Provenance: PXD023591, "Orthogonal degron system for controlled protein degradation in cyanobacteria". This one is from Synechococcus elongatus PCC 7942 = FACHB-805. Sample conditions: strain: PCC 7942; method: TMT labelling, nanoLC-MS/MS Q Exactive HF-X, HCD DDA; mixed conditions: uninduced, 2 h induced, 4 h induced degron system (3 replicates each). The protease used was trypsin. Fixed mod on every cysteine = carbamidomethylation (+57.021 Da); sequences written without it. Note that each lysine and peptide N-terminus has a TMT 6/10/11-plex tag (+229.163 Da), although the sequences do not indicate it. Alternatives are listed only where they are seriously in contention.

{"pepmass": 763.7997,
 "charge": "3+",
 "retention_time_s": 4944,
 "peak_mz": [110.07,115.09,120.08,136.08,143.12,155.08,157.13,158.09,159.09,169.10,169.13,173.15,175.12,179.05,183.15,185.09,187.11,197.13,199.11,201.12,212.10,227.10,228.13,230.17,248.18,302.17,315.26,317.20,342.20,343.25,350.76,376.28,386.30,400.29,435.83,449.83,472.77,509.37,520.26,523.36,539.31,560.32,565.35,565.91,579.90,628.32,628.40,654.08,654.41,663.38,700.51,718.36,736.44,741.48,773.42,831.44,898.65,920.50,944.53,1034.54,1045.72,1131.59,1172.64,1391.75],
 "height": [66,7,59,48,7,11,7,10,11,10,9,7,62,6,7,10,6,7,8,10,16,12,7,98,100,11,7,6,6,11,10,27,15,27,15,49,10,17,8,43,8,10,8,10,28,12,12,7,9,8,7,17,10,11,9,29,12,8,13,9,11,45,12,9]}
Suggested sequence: LKVVFLPNFNVSLGQR (0.99)
PTMs: only the fixed ones | Chemical formula: C102[13C]8H179N25[15N]2O25 | Calculated monoisotopic mass: 2288.3775 Da | Precursor mass error: -0.1 ppm | Stretches of unproven order: N10-V11, S12-Q15
Assignments:
230.17: cleaved tag
175.12: y1
120.08: imm(F)
449.83: b4 2+
1131.59: y10
523.36: b5 2+
579.90: b6 2+
400.29: b3 2+
898.65: b4
343.25: b1
1045.72: b5
158.09: y1-NH3
560.32: y5
350.76: b2 2+
1391.75: y12
1034.54: y9
773.42: y7
920.50: y8
700.51: b2
315.26: a1